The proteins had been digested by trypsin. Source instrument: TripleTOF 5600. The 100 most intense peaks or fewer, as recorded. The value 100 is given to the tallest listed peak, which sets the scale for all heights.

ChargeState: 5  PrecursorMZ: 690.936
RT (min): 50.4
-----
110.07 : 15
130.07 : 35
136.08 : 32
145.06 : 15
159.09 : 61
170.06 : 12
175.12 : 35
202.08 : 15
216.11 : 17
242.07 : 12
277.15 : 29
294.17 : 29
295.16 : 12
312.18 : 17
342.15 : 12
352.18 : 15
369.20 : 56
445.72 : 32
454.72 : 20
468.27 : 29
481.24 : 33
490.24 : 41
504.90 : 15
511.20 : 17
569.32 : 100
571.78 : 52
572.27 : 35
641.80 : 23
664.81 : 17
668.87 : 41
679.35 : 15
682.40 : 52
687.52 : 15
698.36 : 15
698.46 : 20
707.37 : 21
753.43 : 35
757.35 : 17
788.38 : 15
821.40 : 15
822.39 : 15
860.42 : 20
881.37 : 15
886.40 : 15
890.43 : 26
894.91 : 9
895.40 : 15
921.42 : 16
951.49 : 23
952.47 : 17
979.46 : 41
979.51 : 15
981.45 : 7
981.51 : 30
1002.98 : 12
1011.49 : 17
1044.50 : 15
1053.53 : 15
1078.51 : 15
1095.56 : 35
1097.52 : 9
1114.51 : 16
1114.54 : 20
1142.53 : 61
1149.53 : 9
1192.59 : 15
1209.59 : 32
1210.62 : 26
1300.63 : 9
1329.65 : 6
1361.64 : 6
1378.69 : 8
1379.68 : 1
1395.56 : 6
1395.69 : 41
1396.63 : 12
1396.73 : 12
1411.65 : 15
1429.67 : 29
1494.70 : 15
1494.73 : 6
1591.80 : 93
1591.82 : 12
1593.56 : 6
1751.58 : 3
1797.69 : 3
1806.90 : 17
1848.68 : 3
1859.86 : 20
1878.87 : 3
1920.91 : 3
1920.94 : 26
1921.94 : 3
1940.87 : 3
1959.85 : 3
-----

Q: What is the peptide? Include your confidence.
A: HRPTSGANSAYWTTNSGAPVWNNNNALTVGHR
Assignment confidence: very strong, 99%

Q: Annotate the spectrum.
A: y5 569.32; y14 1591.80; b11 1142.53; immonium W 159.09; y3 369.20; b11++ 571.78; y6 682.40; b10 979.46; b10++ 490.24; y12 1395.69; y7 753.43; y1 175.12; y10 1095.56; b10-H2O++ 481.24; b9-H2O++ 445.72; immonium Y 136.08; y11 1209.59; y9 981.51; y4 468.27; b2-NH3 277.15; b2 294.17; b13 1429.67; b9-H2O 890.43; y18 1920.94; b7 707.37; b9++ 454.72; b18 1859.86; a11 1114.54; y2 312.18; b12++ 664.81; b14-NH3++ 757.35; y18-NH3++ 952.47; y19++ 1011.49; y17 1806.90; b18-H2O++ 921.42; prec-NH3^5 687.52; immonium H 110.07; SG internal 145.06; NS internal 202.08; y3-NH3 352.18; y12++ 698.36; b8 821.40; b17-NH3++ 886.40; y20-NH3++ 1053.53; y11-NH3 1192.59; b13-H2O 1411.65; y2-NH3 295.16; y19-NH3++ 1002.98; b17++ 894.91; y12-NH3 1378.69; y18 iso1 1921.94

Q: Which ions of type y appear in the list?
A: y1, y2, y3, y4, y5, y6, y7, y9, y10, y11, y12, y14, y17, y18 and y19.

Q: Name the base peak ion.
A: Ion: y5. m/z: 569.32. Corresponds to the last 5 residues (TVGHR), charge 1+.

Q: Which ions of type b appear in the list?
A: b2, b7, b8, b9, b10, b11, b12, b13, b17 and b18.

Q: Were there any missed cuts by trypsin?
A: No missed sites.